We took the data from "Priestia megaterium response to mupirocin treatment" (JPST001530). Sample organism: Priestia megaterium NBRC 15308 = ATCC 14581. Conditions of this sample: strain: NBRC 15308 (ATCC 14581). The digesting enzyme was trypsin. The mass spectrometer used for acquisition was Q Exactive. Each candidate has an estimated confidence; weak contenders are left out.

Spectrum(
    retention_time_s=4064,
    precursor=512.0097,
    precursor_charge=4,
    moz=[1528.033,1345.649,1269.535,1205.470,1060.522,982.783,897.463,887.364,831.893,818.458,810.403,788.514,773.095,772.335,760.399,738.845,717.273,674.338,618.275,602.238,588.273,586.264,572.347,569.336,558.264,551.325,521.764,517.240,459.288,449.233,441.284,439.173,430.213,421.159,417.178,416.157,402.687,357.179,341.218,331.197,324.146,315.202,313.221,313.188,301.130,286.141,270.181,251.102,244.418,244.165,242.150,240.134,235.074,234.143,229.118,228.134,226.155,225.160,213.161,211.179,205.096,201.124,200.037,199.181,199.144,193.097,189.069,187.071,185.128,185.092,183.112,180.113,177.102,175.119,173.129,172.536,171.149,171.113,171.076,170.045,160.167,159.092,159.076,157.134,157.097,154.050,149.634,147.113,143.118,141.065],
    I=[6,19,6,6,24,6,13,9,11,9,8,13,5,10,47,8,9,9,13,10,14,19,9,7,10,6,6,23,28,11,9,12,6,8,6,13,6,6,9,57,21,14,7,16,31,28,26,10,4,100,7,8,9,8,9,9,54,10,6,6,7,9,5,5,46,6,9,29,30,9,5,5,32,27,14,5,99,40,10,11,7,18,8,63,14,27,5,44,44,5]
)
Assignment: VVALGEMGLDYHWDKSPK
ID confidence: 98%
PTMs: none | Chemical formula: C93H141N23O27S | Theoretical neutral mass: 2044.0088 Da | Error: +0.4 ppm | Matched intensity: 72% | Backbone bonds with an ion: 14 of 17 | From protein: Hydrolase, TatD family protein (BG04_2334, A0A0B6AVQ8) | Residues: 87-104 | Taxon: Priestia megaterium | Observed mass: 2044.010 Da
Peak identities:
147.11: y1
244.17: y2
331.20: y3
459.29: y4
760.40: y6
897.46: y7
449.23: y7^2
1060.52: y8
588.27: y9^2
430.21: y10^3
1345.65: y11
738.85: y12^2
831.89: y14^2
199.14: b2
270.18: b3
569.34: b6
226.16: y2-18
313.19: y3-18
157.10: y3-18^2
441.28: y4-18
521.76: y8-18^2
551.33: b6-18
171.15: a2
143.12: internal-VA-28
157.13: internal-AL-28
159.08: internal-GE-28
171.11: internal-VA
185.09: internal-SP
185.13: internal-AL
187.07: internal-GE
189.07: internal-MG
201.12: internal-LD-28
229.12: internal-LD
242.15: internal-ALG
286.14: internal-GLD
301.13: internal-YH
324.15: internal-HW
341.22: internal-VALG
416.16: internal-DYH
417.18: internal-MGLD
439.17: internal-HWD
517.24: internal-WDKS
602.24: internal-DYHW
159.09: Imm-W